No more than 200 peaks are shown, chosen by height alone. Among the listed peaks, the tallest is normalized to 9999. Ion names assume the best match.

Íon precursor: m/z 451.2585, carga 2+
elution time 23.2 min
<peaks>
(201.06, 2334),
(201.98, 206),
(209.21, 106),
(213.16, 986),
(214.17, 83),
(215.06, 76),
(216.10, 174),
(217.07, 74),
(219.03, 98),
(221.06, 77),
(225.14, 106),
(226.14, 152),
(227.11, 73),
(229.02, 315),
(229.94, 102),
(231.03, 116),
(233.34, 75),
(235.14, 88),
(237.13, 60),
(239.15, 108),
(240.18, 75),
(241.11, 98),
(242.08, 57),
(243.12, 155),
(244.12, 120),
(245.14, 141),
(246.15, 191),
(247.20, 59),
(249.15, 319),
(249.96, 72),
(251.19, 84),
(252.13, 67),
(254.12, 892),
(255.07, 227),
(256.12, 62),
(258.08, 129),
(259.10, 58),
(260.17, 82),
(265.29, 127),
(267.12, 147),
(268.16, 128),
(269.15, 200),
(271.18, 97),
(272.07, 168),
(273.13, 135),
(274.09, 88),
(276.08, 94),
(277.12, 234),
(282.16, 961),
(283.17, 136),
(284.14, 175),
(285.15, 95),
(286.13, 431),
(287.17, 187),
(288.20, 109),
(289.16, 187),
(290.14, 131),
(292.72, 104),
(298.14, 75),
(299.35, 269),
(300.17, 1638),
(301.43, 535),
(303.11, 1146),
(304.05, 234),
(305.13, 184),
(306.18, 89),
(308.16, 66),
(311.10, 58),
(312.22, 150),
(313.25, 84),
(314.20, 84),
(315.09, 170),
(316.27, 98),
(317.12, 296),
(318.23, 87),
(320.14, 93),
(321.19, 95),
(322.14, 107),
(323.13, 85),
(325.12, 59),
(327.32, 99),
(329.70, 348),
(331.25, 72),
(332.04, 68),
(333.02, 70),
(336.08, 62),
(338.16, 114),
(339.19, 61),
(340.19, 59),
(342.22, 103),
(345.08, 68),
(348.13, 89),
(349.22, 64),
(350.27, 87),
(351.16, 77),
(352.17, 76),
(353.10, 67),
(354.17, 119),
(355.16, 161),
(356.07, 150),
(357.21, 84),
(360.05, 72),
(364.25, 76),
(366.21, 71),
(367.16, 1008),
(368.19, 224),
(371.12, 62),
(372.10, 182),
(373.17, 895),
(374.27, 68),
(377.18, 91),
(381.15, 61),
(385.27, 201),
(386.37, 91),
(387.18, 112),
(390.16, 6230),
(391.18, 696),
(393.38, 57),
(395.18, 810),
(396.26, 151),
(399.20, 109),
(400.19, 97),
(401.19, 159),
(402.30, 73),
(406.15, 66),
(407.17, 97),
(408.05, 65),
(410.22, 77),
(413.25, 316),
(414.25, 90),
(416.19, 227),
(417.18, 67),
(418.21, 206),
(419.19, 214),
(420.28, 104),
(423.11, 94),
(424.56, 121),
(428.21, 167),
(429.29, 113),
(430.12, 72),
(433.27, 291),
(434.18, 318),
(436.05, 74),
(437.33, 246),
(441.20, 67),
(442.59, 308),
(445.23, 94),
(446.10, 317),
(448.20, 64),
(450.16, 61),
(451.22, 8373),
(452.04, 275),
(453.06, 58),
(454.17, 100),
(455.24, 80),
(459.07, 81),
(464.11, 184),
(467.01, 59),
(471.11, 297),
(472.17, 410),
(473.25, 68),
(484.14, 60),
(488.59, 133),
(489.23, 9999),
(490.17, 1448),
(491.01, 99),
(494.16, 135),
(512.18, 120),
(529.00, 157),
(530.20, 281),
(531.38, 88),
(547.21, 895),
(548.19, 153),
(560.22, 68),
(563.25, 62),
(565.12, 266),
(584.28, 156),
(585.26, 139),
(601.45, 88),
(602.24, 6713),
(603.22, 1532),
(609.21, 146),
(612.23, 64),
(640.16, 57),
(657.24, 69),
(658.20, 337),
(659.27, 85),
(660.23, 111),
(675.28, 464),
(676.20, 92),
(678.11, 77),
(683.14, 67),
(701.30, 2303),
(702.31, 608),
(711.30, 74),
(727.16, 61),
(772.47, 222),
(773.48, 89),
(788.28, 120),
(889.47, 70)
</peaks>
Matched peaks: 201.06 = b2; 229.02 = y2-NH3; 282.16 = b3-H2O; 286.13 = y3-NH3; 300.17 = b3; 303.11 = y3; 373.17 = y4-NH3; 374.27 = y4-NH3 iso1; 390.16 = y4; 391.18 = y4 iso1; 395.18 = b4-H2O; 396.26 = b4-H2O iso1; 413.25 = b4; 414.25 = b4 iso1; 472.17 = y5-NH3; 473.25 = y5-NH3 iso1; 489.23 = y5; 490.17 = y5 iso1; 602.24 = y6; 603.22 = y6 iso1; 701.30 = y7; 702.31 = y7 iso1; 772.47 = y8; 773.48 = y8 iso1
Peptide call: EAVIVSGAR, secure
Modified residues: none; Formula: C38H68N12O13; Calculated monoisotopic mass: 900.5029 Da; Precursor error: -0.5 ppm; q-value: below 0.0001; Protein's organism: Bacillus subtilis; Measured neutral mass: 900.502 Da

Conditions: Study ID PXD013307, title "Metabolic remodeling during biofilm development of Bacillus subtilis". Organism(s): Bacillus subtilis subsp. subtilis NCIB 3610 = ATCC 6051 = DSM 10. Sample conditions: strain: NCIB 3610; material: pellicle biofilm cells; time: 28 h. Enzymatic digestion was performed using trypsin. Fragmentation = HCD. Expect fragment mass errors of up to 0.5 m/z.